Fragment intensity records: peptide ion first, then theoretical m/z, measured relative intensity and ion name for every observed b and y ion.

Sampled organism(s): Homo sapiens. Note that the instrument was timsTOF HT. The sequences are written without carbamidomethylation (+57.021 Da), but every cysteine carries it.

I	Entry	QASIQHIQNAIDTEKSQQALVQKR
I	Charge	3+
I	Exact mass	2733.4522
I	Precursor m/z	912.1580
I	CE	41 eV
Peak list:
431.272 / 57 (y3)
643.425 / 24 (y5)
778.421 / 42 (b7)
857.976 / 55 (y15²⁺)
906.479 / 100 (b8)
979.027 / 57 (y17²⁺)
1020.522 / 46 (b9)
1035.569 / 46 (y18²⁺)

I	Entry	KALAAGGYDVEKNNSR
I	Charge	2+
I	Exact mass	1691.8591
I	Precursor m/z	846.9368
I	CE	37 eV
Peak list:
384.261 / 35 (b4)
455.298 / 19 (b5)
490.237 / 31 (y4)
846.443 / 18 (y7)
847.431 / 100 (b9)
1181.555 / 52 (y10)
1309.613 / 25 (y12)
1493.734 / 17 (y14)

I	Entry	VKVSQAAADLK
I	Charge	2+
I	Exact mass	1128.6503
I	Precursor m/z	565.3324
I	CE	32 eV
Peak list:
228.171 / 95 (b2)
327.239 / 95 (b3)
414.271 / 78 (b4)
517.298 / 83 (y5)
588.335 / 70 (y6)
803.426 / 38 (y8)
870.468 / 100 (b9)
902.494 / 67 (y9)
1030.589 / 88 (y10)

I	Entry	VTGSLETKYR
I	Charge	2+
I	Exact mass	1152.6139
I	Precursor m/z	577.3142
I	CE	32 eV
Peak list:
338.182 / 83 (y2)
345.177 / 100 (b4)
466.277 / 79 (y3)
567.325 / 97 (y4)
587.304 / 56 (b6)
696.367 / 36 (y5)
809.452 / 47 (y6)
896.484 / 68 (y7)
953.505 / 22 (y8)
1054.553 / 35 (y9)

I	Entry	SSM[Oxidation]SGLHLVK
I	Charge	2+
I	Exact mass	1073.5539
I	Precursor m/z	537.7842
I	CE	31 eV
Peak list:
496.324 / 52 (y4)
753.462 / 68 (y7)
829.387 / 47 (b8)
900.497 / 100 (y8)
928.456 / 54 (b9)

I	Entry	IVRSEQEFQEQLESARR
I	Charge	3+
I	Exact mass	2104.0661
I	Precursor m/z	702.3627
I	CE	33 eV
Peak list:
494.762 / 61 (y8²⁺)
495.256 / 76 (b8²⁺)
618.332 / 24 (y5)
632.326 / 100 (y10²⁺)
713.394 / 66 (b6)
842.437 / 38 (b7)
852.415 / 59 (b14²⁺)
965.984 / 60 (b16²⁺)
1246.606 / 34 (b10)

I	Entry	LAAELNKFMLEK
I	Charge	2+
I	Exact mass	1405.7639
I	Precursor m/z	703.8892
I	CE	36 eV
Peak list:
256.166 / 100 (b3)
276.155 / 58 (y2)
612.335 / 82 (b6)
667.348 / 75 (y5)
1022.570 / 59 (y8)

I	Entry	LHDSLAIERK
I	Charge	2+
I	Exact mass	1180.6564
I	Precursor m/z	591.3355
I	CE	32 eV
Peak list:
251.150 / 100 (b2)
616.378 / 54 (y5)
729.462 / 25 (y6)
816.494 / 95 (y7)
931.521 / 37 (y8)
1068.580 / 29 (y9)

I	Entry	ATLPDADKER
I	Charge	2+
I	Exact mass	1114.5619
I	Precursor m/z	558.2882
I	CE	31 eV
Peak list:
432.257 / 24 (y3)
547.283 / 17 (y4)
618.321 / 100 (y5)
733.348 / 59 (y6)
830.400 / 36 (y7)
941.457 / 23 (b9)
943.484 / 24 (y8)

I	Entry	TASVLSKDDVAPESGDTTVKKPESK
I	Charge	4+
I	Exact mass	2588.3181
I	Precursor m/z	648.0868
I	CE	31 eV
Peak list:
472.277 / 83 (b5)
508.767 / 80 (b10²⁺)
716.430 / 66 (y6)
751.888 / 76 (y14²⁺)
815.499 / 100 (y7)
917.457 / 88 (b9)
1016.526 / 42 (b10)
1087.563 / 59 (b11)